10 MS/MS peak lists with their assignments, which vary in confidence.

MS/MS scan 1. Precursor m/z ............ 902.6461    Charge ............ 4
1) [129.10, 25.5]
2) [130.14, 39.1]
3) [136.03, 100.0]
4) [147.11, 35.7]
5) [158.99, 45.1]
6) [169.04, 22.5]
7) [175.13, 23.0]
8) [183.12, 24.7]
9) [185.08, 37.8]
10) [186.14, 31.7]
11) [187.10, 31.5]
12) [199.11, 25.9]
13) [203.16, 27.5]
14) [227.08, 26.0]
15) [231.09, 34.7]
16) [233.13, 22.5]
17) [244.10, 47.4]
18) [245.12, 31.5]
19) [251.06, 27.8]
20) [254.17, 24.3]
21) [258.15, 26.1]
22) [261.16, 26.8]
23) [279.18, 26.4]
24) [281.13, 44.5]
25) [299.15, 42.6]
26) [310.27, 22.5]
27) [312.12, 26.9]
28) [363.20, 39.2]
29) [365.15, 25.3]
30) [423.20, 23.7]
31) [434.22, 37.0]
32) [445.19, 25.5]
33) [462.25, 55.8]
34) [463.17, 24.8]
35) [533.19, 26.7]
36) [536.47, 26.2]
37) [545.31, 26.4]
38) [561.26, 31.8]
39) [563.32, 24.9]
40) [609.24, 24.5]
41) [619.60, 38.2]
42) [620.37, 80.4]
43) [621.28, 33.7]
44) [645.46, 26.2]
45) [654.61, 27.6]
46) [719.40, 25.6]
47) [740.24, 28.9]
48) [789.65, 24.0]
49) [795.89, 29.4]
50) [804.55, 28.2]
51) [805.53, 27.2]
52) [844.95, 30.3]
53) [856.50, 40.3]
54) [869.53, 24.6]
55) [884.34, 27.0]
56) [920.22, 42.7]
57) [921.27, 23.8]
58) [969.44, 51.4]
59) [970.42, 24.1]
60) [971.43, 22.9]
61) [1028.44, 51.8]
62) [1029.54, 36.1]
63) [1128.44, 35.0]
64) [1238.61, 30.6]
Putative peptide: none found
Measured neutral mass: 3606.555 Da

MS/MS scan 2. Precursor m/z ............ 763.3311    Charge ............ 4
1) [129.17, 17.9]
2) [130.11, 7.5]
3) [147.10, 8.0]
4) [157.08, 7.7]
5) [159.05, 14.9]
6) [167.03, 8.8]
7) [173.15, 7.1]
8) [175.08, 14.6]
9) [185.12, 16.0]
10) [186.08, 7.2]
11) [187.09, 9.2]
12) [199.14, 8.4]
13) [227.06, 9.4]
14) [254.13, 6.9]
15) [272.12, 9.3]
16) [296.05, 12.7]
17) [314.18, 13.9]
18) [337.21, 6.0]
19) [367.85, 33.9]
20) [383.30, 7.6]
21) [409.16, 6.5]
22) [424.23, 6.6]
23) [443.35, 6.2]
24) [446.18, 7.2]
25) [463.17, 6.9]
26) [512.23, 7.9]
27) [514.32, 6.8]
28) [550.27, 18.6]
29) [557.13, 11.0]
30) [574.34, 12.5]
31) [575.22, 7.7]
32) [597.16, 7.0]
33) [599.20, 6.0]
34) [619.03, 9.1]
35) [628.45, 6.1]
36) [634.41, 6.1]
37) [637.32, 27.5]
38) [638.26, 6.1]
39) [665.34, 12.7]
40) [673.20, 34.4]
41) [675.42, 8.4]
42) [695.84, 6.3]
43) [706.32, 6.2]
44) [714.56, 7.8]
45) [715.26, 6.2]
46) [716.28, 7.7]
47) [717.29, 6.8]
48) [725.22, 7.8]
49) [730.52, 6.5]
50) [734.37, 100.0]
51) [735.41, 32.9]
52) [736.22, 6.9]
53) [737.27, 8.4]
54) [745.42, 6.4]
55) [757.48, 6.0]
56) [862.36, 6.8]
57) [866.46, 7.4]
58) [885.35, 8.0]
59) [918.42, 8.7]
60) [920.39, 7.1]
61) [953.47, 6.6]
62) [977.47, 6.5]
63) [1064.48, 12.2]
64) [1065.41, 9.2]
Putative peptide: no reliable match
Measured neutral mass: 3049.295 Da

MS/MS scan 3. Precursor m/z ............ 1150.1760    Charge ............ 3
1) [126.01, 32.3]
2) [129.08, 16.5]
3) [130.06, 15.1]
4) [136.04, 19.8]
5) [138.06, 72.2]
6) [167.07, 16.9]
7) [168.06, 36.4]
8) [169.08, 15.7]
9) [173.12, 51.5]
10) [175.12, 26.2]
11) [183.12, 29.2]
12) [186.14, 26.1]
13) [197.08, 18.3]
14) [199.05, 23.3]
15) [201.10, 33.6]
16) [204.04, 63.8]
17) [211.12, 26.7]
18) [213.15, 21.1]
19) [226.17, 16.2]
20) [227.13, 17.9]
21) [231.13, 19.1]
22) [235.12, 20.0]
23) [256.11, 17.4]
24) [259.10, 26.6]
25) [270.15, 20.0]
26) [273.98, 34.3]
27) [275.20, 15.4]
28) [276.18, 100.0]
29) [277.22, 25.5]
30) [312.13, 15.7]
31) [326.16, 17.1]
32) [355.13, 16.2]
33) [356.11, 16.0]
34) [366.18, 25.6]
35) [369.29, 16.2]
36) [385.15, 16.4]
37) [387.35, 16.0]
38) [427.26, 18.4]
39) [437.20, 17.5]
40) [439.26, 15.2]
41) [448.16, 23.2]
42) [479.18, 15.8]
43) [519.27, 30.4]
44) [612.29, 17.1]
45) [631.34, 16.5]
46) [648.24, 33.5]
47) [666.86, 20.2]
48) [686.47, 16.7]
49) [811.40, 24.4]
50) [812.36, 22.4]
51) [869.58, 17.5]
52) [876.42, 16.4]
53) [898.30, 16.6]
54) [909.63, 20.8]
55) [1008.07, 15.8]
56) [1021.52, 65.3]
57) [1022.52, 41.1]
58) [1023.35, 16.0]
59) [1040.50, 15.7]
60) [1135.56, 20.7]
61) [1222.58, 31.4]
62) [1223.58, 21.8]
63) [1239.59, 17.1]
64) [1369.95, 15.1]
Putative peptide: unassigned
Measured neutral mass: 3447.506 Da

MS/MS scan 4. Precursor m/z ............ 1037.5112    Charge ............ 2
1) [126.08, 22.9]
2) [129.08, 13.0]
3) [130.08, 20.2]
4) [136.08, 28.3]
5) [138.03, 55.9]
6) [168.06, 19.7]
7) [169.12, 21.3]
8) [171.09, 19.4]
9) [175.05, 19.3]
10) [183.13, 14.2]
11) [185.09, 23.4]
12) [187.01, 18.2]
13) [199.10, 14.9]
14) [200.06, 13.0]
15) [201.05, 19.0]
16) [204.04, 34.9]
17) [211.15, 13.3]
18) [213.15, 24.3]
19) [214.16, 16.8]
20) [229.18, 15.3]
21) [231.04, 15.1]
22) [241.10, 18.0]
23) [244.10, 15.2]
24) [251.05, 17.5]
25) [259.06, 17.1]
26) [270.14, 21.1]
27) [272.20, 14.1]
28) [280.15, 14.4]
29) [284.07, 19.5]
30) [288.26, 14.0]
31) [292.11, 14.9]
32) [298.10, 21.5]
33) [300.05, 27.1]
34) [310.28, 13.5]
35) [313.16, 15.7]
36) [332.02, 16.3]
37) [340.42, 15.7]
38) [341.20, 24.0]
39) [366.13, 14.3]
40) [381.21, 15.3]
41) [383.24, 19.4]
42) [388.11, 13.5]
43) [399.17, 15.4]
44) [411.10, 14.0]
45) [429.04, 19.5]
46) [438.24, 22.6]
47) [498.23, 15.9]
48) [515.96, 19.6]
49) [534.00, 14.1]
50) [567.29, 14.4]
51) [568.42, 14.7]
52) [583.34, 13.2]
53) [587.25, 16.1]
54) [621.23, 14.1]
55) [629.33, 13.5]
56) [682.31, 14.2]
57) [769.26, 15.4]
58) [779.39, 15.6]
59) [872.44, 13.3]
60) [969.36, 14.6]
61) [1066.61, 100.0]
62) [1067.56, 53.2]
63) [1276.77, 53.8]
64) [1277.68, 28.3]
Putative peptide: not identified
Measured neutral mass: 2073.008 Da

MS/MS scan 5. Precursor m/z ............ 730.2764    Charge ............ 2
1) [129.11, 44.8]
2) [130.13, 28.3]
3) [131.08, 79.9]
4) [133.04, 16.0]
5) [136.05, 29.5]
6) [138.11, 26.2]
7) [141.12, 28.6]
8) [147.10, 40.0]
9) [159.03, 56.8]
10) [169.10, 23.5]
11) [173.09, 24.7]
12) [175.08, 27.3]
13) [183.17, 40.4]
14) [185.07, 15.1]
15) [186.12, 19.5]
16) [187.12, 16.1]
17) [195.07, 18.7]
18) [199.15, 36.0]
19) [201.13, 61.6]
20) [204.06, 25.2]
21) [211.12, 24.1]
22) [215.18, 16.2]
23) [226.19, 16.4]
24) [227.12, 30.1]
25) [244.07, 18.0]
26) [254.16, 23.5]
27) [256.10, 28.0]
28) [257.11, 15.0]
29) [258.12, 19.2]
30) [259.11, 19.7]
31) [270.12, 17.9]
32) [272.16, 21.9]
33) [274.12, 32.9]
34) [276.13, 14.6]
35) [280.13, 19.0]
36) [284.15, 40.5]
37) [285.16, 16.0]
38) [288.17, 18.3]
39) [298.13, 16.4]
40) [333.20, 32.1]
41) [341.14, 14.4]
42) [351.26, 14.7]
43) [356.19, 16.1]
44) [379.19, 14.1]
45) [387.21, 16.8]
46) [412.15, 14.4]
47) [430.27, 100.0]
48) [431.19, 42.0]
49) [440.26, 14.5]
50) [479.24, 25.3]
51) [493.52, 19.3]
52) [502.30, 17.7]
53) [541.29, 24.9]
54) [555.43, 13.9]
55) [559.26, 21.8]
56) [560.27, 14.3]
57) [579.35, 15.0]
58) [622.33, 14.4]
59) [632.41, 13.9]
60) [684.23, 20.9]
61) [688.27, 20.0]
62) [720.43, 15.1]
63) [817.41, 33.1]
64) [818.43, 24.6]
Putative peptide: SADCS[+79.9663]VEEEPWK
How sure: probable, 95%
Competing matches: -
Error: +0.6 ppm
Measured neutral mass: 1458.538 Da
Fragment matches: y1 = 147.10 | y2 = 333.20 | y3 = 430.27 | y4 = 559.26 | y5 = 688.27 | y6 = 817.41 | b3 = 274.12 | y1-H2O = 129.11 | y4-H2O = 541.29 | b2-H2O = 141.12 | b3-H2O = 256.10 | a2 = 131.08

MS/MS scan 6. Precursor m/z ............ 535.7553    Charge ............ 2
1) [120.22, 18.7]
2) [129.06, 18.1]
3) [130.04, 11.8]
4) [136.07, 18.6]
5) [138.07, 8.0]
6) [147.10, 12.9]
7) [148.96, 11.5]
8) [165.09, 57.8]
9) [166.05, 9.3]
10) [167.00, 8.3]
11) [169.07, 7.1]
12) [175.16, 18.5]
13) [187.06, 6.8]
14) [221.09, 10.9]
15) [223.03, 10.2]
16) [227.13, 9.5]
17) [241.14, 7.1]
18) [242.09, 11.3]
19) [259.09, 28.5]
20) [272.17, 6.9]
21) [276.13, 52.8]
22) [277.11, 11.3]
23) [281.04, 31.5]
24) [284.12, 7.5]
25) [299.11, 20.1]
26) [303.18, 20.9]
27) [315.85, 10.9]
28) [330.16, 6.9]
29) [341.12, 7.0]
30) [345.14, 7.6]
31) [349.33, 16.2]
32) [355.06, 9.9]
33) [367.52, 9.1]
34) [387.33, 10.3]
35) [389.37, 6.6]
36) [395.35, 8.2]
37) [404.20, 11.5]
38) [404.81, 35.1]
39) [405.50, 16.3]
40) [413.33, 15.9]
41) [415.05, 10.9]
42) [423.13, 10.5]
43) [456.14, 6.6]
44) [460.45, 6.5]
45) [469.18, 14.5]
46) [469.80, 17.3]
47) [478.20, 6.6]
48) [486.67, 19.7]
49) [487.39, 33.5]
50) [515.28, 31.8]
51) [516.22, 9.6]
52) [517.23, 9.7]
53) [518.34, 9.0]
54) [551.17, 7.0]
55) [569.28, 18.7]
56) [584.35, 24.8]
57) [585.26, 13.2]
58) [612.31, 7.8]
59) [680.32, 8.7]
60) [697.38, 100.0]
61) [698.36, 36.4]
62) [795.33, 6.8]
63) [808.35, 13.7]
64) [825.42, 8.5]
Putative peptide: KFHTVSGS[+79.9663]K
How sure: uncertain, 55%
Competing matches: KFHT[+79.9663]VSGSK [outside chance, 30%]; KFHTVS[+79.9663]GSK [outside chance, 15%]
Too few site-determining ions to place the modification firmly.
Measured neutral mass: 1069.496 Da
Fragment matches, assuming the first: y1 = 147.10 | y7 = 795.33 | b2 = 276.13 | b3 = 413.33 | y1-H2O = 129.06 | y6-H3PO4^2 = 281.04 | y7-H3PO4 = 697.38 | y7-H2O^2 = 389.37 | b2-NH3 = 259.09 | b3-H2O = 395.35 | imm(F) = 120.22 | y7-H3PO4 M+1 = 698.36

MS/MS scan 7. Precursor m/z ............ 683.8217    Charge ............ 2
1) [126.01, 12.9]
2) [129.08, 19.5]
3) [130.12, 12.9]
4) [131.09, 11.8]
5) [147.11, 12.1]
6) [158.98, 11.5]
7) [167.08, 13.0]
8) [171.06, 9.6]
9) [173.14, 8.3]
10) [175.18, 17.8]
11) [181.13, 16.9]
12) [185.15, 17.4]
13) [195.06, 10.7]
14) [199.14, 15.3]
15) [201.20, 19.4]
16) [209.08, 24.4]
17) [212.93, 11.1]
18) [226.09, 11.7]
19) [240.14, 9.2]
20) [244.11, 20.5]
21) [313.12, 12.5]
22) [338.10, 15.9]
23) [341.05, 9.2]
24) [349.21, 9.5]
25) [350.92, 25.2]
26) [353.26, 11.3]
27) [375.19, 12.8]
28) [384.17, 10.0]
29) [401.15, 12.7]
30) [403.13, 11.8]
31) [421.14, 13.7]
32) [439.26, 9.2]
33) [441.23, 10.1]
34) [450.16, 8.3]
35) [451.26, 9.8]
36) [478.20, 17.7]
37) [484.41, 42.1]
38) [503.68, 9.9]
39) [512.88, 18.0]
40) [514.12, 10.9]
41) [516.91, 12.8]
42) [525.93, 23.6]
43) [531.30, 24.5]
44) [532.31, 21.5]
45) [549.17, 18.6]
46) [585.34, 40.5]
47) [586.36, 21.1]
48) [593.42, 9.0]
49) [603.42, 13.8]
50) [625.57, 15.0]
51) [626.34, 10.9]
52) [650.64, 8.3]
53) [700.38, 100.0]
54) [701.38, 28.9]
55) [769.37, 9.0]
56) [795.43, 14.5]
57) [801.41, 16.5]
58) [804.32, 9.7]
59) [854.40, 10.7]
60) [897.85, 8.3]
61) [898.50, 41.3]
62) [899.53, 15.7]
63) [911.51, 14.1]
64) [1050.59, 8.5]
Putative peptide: none found
Measured neutral mass: 1365.629 Da

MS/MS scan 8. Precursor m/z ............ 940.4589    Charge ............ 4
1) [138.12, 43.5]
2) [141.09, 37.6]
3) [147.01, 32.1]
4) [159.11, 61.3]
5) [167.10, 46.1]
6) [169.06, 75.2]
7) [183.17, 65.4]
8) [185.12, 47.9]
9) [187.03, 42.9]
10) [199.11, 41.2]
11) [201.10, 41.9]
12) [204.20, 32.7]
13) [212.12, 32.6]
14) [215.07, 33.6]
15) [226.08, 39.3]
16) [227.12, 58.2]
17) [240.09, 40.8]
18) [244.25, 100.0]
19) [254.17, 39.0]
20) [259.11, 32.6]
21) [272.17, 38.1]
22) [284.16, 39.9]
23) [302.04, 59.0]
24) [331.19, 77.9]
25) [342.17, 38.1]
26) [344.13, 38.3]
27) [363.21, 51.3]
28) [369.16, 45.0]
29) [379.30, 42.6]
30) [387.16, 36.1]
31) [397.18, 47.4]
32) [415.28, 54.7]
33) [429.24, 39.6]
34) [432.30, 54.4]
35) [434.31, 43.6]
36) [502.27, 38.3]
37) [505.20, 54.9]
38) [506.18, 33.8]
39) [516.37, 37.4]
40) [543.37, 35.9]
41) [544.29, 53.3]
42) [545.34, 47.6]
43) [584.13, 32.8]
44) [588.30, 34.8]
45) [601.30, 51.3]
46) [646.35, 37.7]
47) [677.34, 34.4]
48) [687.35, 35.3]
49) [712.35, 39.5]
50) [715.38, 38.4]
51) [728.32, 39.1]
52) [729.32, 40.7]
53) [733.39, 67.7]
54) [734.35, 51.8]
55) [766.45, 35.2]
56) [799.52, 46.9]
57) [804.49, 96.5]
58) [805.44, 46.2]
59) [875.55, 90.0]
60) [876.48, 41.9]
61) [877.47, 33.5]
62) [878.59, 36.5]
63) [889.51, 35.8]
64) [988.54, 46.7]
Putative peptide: no confident match
Measured neutral mass: 3757.806 Da

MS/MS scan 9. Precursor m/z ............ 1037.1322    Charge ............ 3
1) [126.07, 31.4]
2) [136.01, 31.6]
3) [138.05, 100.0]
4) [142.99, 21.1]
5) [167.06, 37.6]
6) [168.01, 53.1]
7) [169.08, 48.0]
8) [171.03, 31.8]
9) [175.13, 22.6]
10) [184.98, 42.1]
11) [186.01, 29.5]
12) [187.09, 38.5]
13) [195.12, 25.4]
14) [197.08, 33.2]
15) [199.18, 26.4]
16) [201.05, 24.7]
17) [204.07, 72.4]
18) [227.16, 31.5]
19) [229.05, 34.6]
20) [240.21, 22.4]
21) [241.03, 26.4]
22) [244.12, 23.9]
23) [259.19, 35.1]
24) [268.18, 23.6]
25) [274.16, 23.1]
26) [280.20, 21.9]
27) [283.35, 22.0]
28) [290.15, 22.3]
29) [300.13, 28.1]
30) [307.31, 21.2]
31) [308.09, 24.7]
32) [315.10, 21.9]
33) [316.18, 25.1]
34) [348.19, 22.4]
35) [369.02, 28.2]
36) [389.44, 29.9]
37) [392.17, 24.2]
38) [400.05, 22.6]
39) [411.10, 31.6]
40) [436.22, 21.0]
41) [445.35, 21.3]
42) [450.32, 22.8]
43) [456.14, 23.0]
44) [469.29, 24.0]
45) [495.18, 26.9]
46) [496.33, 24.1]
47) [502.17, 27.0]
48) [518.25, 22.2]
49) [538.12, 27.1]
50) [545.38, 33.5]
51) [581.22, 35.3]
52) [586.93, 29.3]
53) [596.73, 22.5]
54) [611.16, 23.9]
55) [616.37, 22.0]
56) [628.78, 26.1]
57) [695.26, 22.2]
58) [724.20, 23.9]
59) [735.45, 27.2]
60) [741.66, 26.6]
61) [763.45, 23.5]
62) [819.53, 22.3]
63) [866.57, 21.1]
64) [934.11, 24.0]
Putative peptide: no reliable match
Measured neutral mass: 3108.375 Da

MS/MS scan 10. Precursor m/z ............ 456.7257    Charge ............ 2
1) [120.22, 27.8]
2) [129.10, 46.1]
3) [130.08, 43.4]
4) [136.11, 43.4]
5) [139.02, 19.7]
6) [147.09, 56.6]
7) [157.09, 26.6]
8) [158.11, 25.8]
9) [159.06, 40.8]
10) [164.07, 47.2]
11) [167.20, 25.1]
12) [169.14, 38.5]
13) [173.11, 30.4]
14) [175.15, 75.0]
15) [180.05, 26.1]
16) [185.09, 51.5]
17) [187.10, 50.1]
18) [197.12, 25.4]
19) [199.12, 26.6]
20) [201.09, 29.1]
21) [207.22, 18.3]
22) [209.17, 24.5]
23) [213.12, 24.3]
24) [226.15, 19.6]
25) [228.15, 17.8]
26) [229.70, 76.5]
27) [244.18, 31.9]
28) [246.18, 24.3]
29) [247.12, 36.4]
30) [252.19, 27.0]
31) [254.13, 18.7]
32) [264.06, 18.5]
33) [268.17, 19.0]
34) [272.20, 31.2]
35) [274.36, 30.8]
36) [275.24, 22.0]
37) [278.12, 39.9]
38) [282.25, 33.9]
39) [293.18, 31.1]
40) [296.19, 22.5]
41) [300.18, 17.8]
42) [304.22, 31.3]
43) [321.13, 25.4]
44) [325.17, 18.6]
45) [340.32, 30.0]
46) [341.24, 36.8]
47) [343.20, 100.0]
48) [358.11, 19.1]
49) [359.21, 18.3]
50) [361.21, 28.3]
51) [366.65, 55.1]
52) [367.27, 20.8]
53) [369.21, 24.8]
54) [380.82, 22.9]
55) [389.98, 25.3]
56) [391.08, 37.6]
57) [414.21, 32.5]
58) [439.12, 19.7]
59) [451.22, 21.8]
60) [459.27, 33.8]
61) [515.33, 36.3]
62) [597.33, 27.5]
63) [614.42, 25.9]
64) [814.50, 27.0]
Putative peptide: SIEAAIT[+79.9663]K
How sure: favoured, 75%
Competing matches: S[+79.9663]IEAAITK [outside chance, 25%]
Too few site-determining ions to place the modification firmly.
Measured neutral mass: 911.437 Da
Fragment matches, assuming the first: y1 = 147.09 | b2 = 201.09 | y1-H2O = 129.10 | y3-H3PO4 = 343.20 | y4-H3PO4 = 414.21 | y6-H3PO4 = 614.42 | a2 = 173.11

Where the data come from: Taxonomy: Mus musculus. MS instrument: Orbitrap Fusion Lumos. Fragments were measured at unit resolution, so match them within 0.5 m/z.